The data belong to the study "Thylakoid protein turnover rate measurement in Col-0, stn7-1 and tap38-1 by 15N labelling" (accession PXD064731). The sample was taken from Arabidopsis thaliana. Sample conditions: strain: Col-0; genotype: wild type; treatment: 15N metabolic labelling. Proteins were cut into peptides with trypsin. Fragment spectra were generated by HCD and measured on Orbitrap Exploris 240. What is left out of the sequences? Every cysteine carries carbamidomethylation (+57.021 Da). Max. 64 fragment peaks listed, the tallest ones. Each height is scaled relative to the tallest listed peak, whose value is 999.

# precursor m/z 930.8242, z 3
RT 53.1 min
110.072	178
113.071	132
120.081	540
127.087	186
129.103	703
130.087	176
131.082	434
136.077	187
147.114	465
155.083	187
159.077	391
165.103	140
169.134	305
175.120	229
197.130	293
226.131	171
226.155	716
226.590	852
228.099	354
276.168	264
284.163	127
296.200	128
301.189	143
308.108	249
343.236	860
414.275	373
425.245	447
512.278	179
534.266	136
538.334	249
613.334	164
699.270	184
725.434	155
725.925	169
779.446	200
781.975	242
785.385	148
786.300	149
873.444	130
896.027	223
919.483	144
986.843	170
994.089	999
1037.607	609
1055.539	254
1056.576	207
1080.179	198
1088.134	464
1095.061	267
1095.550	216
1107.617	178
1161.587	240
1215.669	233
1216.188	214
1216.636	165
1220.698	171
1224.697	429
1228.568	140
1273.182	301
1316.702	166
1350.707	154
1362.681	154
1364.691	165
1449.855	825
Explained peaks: 129.103 is y1-H2O, 130.087 is y1-NH3, 131.082 is a2, 147.114 is y1, 159.077 is b2, 169.134 is int PV-CO, 197.130 is int PV, 228.099 is b3-H2O, 284.163 is int SPV, 296.200 is int PVV, 343.236 is y3, 425.245 is int PVVE, 699.270 is b8-H2O, 725.434 is y14(2+), 781.975 is y15(2+), 786.300 is b9-H2O, 896.027 is y17(2+), 994.089 is y19(2+), 1037.607 is y20(2+), 1088.134 is y21(2+), 1215.669 is y24(2+), 1224.697 is y12, 1228.568 is b13, 1273.182 is y25(2+), 1316.702 is y26(2+), 1449.855 is y14
Candidate: ASSDN[-17.0265]GTTSPVVEIPKPASVAVEEVPVK 0.40; or none of these 0.60